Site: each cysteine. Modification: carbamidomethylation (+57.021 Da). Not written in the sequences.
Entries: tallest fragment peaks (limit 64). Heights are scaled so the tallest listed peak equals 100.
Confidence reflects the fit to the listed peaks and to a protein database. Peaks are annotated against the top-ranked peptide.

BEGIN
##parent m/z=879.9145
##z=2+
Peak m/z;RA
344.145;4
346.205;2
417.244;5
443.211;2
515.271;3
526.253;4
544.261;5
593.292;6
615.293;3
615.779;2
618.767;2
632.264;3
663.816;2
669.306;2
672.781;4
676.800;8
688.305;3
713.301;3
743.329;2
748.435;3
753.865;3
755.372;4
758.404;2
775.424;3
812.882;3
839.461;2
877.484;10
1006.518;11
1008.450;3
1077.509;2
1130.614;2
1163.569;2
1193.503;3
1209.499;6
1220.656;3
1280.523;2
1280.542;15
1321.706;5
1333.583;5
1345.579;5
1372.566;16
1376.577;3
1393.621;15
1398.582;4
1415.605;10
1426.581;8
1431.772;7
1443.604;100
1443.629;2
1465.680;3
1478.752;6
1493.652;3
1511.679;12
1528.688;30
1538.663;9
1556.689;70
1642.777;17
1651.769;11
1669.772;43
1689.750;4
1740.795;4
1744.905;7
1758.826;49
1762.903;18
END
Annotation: b4 (593.29), b7 +YHD (1008.45), b10 +FGC (1372.57), b11 +A (1443.60), b12 +L (1556.69), b13 +L (1669.77), b11-NH3 (1426.58), b11-H2O++ (713.30), b13-H2O (1651.77), a11 (1415.61), a12 (1528.69), p (1758.83)
Match: YSQK[hydroxyisobutyryl]YHDFGCALLA, probability 35%; anything else, probability 65%
Neutral mass: 1757.814 Da

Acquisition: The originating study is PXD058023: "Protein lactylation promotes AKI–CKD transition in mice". This one is from Mus musculus. Digested with trypsin. Data were collected on timsTOF Pro. Fragment peaks have been charge-reduced to 1+ wherever their charge could be determined.